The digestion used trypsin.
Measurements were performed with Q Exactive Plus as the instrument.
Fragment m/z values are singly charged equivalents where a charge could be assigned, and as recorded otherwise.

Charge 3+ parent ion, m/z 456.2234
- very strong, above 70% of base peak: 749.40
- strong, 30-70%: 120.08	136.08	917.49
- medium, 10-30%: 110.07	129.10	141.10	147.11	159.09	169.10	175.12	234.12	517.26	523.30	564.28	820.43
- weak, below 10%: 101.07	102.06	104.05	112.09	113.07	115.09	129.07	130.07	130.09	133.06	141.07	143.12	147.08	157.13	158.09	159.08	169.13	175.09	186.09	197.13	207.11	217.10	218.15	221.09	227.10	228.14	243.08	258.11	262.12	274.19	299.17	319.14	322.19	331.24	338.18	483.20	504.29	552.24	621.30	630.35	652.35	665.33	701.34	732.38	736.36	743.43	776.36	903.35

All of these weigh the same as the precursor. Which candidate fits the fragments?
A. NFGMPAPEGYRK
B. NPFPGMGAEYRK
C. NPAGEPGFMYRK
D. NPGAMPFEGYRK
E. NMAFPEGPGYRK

It is A, NFGMPAPEGYRK. In terms of matched b and y ions, the counts are 8 for A, 1 for B, 1 for C, 3 for D and 2 for E.

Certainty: confident, 99%
Assigned peaks: 102.06 (imm. E), 104.05 (imm. M), 112.09 (imm. R-NH3), 120.08 (imm. F), 129.10 (y1-H2O), 130.09 (y1-NH3), 136.08 (imm. Y), 141.10 (int(PA-CO)), 147.11 (y1), 169.10 (int(PA)), 221.09 (int(GY)), 227.10 (int(PE)), 234.12 (a2), 262.12 (b2), 319.14 (b3), 523.30 (y4), 652.35 (y5), 749.40 (y6), 820.43 (y7), 917.49 (y8)